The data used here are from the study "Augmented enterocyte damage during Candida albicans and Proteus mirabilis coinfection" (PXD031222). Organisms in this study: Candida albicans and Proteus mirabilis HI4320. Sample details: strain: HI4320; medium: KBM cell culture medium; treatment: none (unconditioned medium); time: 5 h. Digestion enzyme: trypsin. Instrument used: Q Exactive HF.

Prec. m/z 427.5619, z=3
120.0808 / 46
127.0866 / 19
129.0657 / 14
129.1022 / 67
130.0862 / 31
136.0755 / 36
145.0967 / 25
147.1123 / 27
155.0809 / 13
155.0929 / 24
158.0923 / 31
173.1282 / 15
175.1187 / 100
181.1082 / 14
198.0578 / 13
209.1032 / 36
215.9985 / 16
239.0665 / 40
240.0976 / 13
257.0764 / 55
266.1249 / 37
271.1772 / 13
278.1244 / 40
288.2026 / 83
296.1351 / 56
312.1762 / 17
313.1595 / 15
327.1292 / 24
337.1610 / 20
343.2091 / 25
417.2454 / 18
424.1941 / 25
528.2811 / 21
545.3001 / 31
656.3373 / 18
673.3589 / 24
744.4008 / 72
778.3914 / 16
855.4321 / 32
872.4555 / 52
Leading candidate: ISAHQAQQELR (99%)
Mods: none | Chemical formula: C53H89N19O18 | Calculated monoisotopic mass: 1279.6633 Da | Explained intensity: 51% | Order not fixed by the main ion series: I1-H4
Explained peaks: 175.12 -> y1, 288.20 -> y2, 417.25 -> y3, 545.30 -> y4, 673.36 -> y5, 744.40 -> y6, 872.46 -> y7, 158.09 -> y1-NH3, 271.18 -> y2-NH3, 528.28 -> y4-NH3, 656.34 -> y5-NH3, 855.43 -> y7-NH3, 173.13 -> a2, 278.12 -> int(SAH-H2O), 296.14 -> int(SAH), 337.16 -> int(AHQ), 424.19 -> int(SAHQ)